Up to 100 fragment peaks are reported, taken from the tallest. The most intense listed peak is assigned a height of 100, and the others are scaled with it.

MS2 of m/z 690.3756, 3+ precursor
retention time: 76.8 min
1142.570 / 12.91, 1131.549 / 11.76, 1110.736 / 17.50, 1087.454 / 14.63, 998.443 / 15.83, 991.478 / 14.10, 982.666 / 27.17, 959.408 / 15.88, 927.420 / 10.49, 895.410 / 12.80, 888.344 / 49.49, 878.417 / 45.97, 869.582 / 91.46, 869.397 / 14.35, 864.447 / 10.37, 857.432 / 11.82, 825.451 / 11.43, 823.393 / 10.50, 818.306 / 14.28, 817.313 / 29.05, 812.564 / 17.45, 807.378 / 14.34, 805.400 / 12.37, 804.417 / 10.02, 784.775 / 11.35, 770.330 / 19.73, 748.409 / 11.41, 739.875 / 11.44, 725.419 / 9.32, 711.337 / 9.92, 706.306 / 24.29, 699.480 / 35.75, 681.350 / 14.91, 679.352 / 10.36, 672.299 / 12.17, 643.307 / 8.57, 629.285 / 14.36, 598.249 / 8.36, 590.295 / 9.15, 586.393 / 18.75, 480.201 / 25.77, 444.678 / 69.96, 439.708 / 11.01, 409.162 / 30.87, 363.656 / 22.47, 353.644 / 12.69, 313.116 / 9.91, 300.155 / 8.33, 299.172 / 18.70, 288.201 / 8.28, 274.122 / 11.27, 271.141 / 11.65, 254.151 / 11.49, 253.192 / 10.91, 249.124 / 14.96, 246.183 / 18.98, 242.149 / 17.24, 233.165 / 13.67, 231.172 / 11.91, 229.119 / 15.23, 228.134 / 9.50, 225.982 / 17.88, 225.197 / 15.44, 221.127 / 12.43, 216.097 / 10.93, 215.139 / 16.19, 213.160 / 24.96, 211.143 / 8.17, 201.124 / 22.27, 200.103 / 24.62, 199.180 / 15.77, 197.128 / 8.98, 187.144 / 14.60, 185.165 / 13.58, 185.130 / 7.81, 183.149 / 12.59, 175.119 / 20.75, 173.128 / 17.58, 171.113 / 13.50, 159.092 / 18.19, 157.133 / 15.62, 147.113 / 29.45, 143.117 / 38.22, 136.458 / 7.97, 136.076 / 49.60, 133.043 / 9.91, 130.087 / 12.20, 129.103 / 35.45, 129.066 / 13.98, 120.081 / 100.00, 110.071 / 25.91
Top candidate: [Carbamidomethyl]-LQDDC[Carbamidomethyl]QAAQLGILQLVVK
Estimated confidence: 85%
Could also be: anything else (prob. 15%)
Modifications: carbamidomethylation on the N-terminus and carbamidomethylation on C5
Calculated mass: 2068.0987 Da
Mass error: +3.0 ppm
Intensity explained: 29%
Backbone bonds with an ion: 13 of 17
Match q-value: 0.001
Order not fixed by the main ion series: D3-Q6, Q14-L15
Ion assignments: y8 at 869.582; b7 at 888.344; a1 at 143.117; y6 at 699.480; y1-H2O at 129.103; y1 at 147.113; b6 at 817.313; y9 at 982.666; y2 at 246.183; y5 at 586.393; b2 at 299.172; y3++ at 173.128; y10 at 1110.736; y7 at 812.564; b9 at 1087.454; b1 at 171.113; y1-NH3 at 130.087; QAA internal at 271.141; imm C(cam) at 133.043

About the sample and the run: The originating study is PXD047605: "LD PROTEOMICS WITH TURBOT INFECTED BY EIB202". Species of origin: Scophthalmus maximus. Recorded for this sample: material: liver lipid droplets; time: 48 hours post-injection; treatment: PBS injection (control). Proteins were subjected to digestion with trypsin. Fragmentation: HCD; instrument: Q Exactive HF.